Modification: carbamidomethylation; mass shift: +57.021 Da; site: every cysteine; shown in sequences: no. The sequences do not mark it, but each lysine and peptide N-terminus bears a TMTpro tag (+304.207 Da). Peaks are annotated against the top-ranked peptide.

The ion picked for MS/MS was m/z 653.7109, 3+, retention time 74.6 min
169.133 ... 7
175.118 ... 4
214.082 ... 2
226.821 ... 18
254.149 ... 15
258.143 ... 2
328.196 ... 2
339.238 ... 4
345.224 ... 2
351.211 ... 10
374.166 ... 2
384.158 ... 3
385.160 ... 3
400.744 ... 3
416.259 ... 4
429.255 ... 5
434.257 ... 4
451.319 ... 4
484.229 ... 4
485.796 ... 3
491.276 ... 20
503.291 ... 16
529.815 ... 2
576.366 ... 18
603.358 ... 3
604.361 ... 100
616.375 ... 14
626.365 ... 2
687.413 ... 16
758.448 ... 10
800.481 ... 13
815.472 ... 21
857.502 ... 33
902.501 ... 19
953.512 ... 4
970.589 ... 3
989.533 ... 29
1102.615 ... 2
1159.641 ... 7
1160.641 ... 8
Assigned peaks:
m/z 175.118: y1+
m/z 254.149: int. PVG
m/z 258.143: int. GIS
m/z 328.196: y3-NH3+
m/z 345.224: y3+
m/z 416.259: y4+
m/z 434.257: b1+
m/z 491.276: b2+
m/z 503.291: y5+
m/z 576.366: a3+
m/z 604.361: b3+
m/z 616.375: y6+
m/z 687.413: y7+
m/z 758.448: y8+
m/z 800.481: b5+
m/z 815.472: y9+
m/z 857.502: b6+
m/z 902.501: y10+
m/z 970.589: b7+
m/z 989.533: y11+
m/z 1102.615: y12+
m/z 1159.641: y13+
m/z 1160.641: y13+ iso1
Top candidate: EGIPVGISSGAAISAGLR
Conf.: very strong, 99%
Modifications: only the fixed ones
Elemental formula: C79[13C]7H148N22[15N]2O27
Calculated monoisotopic mass: 1958.1121 Da
Precursor mass error: -0.6 ppm
Explained intensity: 82%
Backbone bonds with an ion: 15 of 17
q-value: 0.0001
Taxon: Bdellovibrio bacteriovorus
Observed mass: 1958.111 Da
Order taken from the database: P4-V5, G16-L17

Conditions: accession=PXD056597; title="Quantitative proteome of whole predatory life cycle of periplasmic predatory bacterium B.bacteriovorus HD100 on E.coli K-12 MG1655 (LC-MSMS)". Source organism: Bdellovibrio bacteriovorus HD100. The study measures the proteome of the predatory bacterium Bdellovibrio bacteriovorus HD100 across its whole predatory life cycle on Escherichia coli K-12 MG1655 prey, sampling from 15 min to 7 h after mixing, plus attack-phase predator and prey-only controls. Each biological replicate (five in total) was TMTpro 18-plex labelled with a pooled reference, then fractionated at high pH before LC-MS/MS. Sample conditions: strain: HD100 and K-12 MG1655; material: cell pellet; genotype: wild type; medium: Ca/HEPES buffer. Digestion enzyme: trypsin. The peptides were measured on Orbitrap Fusion Lumos.